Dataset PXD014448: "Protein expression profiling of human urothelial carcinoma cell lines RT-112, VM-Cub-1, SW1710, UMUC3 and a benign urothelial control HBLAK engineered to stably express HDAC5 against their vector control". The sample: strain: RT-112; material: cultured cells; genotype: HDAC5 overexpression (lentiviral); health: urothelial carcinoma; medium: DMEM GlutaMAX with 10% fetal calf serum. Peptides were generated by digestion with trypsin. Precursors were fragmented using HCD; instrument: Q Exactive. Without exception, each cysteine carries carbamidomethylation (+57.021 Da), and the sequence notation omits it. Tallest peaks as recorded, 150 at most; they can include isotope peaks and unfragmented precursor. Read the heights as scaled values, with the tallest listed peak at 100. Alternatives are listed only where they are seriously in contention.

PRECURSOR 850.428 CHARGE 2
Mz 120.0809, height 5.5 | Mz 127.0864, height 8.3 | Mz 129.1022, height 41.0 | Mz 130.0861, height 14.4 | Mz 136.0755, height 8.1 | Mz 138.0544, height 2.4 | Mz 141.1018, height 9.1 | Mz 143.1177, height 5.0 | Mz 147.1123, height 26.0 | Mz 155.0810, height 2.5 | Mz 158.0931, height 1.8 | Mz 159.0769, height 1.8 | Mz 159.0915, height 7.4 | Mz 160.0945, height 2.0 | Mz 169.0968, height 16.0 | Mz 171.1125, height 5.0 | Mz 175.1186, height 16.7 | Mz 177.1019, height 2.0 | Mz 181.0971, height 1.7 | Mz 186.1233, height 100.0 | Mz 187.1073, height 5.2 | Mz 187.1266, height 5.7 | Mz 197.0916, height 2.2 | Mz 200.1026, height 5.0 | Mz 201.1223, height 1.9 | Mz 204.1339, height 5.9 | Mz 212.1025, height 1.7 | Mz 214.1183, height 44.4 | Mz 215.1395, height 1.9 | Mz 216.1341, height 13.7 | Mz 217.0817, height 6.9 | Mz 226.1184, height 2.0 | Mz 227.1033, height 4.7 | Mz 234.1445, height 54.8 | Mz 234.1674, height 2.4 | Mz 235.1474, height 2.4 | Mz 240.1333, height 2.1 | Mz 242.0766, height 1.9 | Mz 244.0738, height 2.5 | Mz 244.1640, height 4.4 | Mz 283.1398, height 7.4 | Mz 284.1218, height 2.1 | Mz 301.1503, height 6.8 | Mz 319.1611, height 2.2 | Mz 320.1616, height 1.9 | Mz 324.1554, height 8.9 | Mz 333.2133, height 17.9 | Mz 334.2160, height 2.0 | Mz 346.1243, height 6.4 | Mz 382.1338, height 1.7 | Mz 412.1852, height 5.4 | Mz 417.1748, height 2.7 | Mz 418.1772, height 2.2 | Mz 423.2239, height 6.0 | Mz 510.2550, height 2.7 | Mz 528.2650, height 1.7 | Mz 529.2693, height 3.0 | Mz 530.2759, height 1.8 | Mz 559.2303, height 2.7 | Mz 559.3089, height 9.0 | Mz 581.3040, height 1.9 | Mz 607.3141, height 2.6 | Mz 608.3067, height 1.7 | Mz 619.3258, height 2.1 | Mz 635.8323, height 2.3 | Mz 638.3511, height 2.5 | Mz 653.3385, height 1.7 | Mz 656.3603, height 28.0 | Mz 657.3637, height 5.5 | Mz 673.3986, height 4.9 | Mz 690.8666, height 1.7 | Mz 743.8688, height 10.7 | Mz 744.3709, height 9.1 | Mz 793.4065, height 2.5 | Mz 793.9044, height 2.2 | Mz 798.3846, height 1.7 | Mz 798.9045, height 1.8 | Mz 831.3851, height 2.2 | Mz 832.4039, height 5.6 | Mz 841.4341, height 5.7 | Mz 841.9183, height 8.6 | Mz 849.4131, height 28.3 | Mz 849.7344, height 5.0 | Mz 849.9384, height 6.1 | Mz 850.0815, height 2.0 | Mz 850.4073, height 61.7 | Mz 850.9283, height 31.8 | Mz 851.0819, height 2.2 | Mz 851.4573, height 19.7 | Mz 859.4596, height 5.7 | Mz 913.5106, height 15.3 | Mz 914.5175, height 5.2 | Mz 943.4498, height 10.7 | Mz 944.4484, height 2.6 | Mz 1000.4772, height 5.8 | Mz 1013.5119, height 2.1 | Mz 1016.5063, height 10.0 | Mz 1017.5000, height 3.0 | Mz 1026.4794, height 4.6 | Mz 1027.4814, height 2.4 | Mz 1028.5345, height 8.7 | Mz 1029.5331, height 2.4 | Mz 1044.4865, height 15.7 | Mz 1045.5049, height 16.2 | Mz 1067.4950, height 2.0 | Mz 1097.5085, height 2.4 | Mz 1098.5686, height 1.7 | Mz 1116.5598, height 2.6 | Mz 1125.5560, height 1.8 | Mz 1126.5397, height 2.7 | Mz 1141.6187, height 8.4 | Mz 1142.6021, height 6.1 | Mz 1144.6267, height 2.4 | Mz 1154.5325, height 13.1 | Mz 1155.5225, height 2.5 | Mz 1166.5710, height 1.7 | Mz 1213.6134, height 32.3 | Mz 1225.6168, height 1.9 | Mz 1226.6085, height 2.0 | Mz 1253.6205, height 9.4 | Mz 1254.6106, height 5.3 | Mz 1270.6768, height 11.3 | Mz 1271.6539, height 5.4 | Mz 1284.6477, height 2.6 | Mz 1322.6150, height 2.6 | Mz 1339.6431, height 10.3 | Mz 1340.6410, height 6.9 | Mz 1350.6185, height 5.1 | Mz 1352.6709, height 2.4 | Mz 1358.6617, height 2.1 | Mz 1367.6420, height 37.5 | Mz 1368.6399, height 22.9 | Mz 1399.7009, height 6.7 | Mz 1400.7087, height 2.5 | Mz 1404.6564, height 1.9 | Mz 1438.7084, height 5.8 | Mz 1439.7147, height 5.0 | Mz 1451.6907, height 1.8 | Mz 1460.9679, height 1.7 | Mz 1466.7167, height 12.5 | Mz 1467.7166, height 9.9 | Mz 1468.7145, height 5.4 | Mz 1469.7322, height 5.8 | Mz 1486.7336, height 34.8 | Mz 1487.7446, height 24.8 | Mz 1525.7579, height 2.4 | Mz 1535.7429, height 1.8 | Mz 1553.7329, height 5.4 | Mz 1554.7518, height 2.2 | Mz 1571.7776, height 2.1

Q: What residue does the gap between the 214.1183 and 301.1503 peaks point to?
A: The two peaks differ by 87.0320; this matches serine (S), residue mass 87.0320.

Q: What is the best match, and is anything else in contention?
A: NVSEELDRTPPEVSK (prob. 99%)

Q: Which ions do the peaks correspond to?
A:
| m/z | ion |
|---|---|
| 129.1022 | y1-18 |
| 130.0861 | y1-17 |
| 147.1123 | y1 |
| 169.0968 | int VS-18 |
| 186.1233 | a2 |
| 187.1073 | int VS |
| 187.1266 | a2 iso1 |
| 197.0916 | b2-17 |
| 214.1183 | b2 |
| 216.1341 | y2-18 |
| 217.0817 | int SE |
| 227.1033 | int PE |
| 234.1445 | y2 |
| 235.1474 | y2 iso1 |
| 283.1398 | b3-18 |
| 284.1218 | b3-17 |
| 301.1503 | b3 |
| 324.1554 | int PPE |
| 333.2133 | y3 |
| 334.2160 | y3 iso1 |
| 346.1243 | int SEE |
| 412.1852 | b4-18 |
| 423.2239 | int PPEV |
| 510.2550 | int PPEVS |
| 559.2303 | b5 |
| 559.3089 | y5 |
| 635.8323 | y11^2+ |
| 638.3511 | y6-18 |
| 656.3603 | y6 |
| 657.3637 | y6 iso1 |
| 743.8688 | y13^2+ |
| 744.3709 | y13^2+ iso1 |
| 793.4065 | y14^2+ |
| 793.9044 | y14^2+ iso1 |
| 841.9183 | precursor-17^2+ |
| 913.5106 | y8 |
| 914.5175 | y8 iso1 |
| 943.4498 | b8 |
| 944.4484 | b8 iso1 |
| 1026.4794 | b9-18 |
| 1027.4814 | b9-18 iso1 |
| 1028.5345 | y9 |
| 1029.5331 | y9 iso1 |
| 1044.4865 | b9 |
| 1141.6187 | y10 |
| 1253.6205 | y11-17 |
| 1270.6768 | y11 |
| 1339.6431 | a12 |
| 1340.6410 | a12 iso1 |
| 1350.6185 | b12-17 |
| 1367.6420 | b12 |
| 1368.6399 | b12 iso1 |
| 1399.7009 | y12 |
| 1400.7087 | y12 iso1 |
| 1438.7084 | a13 |
| 1439.7147 | a13 iso1 |
| 1466.7167 | b13 |
| 1467.7166 | b13 iso1 |
| 1468.7145 | b13 iso2 |
| 1486.7336 | y13 |
| 1487.7446 | y13 iso1 |
| 1535.7429 | b14-18 |
| 1553.7329 | b14 |
Likely also present: SADGSAPAGEGEGVTLQR (2+, m/z 851.40): b2 159.0769, y1 175.1186, y6 673.3986, y8 859.4596, y11 1116.5598, y12 1213.6134, y13 1284.6477